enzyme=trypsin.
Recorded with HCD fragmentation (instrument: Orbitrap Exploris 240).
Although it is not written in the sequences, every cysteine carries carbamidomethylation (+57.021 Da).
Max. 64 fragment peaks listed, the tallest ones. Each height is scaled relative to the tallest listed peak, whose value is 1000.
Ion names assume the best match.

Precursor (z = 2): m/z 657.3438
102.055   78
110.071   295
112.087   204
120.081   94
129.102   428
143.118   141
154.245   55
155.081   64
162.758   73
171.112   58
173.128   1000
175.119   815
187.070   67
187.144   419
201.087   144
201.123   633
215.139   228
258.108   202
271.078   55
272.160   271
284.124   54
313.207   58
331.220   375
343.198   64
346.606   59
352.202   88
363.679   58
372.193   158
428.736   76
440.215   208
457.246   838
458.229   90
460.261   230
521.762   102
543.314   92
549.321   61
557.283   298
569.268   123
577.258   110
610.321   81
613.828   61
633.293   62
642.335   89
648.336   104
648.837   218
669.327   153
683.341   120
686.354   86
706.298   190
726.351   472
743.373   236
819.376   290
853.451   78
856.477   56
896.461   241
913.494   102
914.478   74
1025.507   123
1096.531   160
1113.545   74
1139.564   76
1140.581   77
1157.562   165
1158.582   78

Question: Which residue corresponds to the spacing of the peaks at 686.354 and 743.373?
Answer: Observed 57.019, residue mass 57.021, matched to glycine (G).

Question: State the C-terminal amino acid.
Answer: R, arginine.

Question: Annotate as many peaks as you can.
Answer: 175.119 y1 | 331.220 y2 | 460.261 y3 | 686.354 y5 | 743.373 y6 | 372.193 y6^2 | 856.477 y7 | 428.736 y7^2 | 913.494 y8 | 457.246 y8^2 | 521.762 y9^2 | 1113.545 y10 | 557.283 y10^2 | 613.828 y11^2 | 201.123 b2 | 272.160 b3 | 458.229 b5 | 1139.564 b11 | 313.207 y2-H2O | 669.327 y5-NH3 | 726.351 y6-NH3 | 363.679 y6-NH3^2 | 896.461 y8-NH3 | 1025.507 y9-NH3 | 1096.531 y10-NH3 | 440.215 b5-H2O | 610.321 b7-H2O | 173.128 a2 | 648.336 prec-H2O^2 | 648.837 prec-NH3^2 | 143.118 int GI-CO | 155.081 int GP | 171.112 int GI | 187.070 int EG | 201.087 int AE | 258.108 int AEG | 284.124 int GPE | 102.055 imm E | 112.087 imm R-NH3

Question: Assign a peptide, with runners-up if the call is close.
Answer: SIAEGIGPEERR (0.99)

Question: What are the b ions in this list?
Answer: b2, b3, b5 and b11.

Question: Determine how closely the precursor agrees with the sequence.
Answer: Calculated m/z 657.3440 implies an error of -0.4 ppm.

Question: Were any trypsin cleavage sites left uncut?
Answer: It contains 1, located after R11.

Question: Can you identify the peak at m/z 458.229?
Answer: The peak at m/z 458.229 comes from b5, that is, the first 5 residues (SIAEG), charge 1+.